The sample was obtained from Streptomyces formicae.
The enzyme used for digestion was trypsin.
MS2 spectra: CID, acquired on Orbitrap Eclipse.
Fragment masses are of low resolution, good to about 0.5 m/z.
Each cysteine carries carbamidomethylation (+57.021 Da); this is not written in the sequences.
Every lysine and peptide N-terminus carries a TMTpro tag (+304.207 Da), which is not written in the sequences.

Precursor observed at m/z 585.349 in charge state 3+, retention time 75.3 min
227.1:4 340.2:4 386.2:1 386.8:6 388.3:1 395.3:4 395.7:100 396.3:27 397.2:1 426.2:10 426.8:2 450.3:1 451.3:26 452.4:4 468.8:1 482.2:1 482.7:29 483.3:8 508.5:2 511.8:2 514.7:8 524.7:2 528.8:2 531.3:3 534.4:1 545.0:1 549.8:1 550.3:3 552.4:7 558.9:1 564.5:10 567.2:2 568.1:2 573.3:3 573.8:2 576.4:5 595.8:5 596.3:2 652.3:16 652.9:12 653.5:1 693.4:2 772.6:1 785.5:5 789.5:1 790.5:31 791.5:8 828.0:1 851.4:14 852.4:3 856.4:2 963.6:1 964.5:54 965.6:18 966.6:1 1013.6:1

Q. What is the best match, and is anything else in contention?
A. YTPAGGLPELK
Assignment confidence: high
Competing matches: none in contention

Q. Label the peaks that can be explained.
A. y4++ at 395.7 | b6++ at 426.2 | y1 at 451.3 | b7++ at 482.7 | b8++ at 531.3 | y2 at 564.5 | b9++ at 595.8 | b10++ at 652.3 | y4 at 790.5 | y4 iso1 at 791.5 | b6 at 851.4 | b6 iso1 at 852.4 | b7 at 964.5 | b7 iso1 at 965.6

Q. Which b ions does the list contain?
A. b6, b7, b8, b9 and b10.